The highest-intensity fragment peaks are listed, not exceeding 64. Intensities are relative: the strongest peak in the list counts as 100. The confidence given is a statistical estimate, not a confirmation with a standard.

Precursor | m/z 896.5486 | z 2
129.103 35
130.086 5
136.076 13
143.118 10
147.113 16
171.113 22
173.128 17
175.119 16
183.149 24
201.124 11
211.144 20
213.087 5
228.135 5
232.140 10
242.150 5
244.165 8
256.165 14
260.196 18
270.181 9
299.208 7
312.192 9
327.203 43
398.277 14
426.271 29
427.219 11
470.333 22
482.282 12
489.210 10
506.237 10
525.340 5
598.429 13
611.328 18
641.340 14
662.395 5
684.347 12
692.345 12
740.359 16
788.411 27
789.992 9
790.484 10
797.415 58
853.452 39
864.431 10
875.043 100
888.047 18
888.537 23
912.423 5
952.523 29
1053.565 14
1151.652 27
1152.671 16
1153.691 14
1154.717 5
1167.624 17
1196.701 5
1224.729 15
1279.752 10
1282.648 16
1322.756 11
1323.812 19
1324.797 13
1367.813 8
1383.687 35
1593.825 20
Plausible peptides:
- AVVGVVAGGGRIDK(carb)PILK (prob. 40%)
Labelled peaks: 129.103 = y1-H2O, 130.086 = y1-NH3, 143.118 = a2, 147.113 = y1, 171.113 = b2, 228.135 = int VAG, 256.165 = int VVG, 260.196 = y2, 270.181 = b3, 299.208 = a4, 327.203 = b4, 398.277 = a5, 426.271 = b5, 470.333 = y4, 525.340 = b6, 1151.652 = b13, 1196.701 = y11, 1322.756 = b14

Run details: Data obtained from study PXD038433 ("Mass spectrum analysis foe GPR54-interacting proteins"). Taxonomy: Mus musculus. The study asks how the GPCR Gpr54, activated by kisspeptin-10 (Kp-10), controls Src kinase activity in osteoclasts. Gpr54 was immunoprecipitated from RAW264.7 macrophage lysates with or without 20 minutes of Kp-10 treatment, and co-precipitated proteins, especially phosphatases, were identified by label-free mass spectrometry. Digestion: trypsin. Instrument and fragmentation method: Q Exactive, HCD.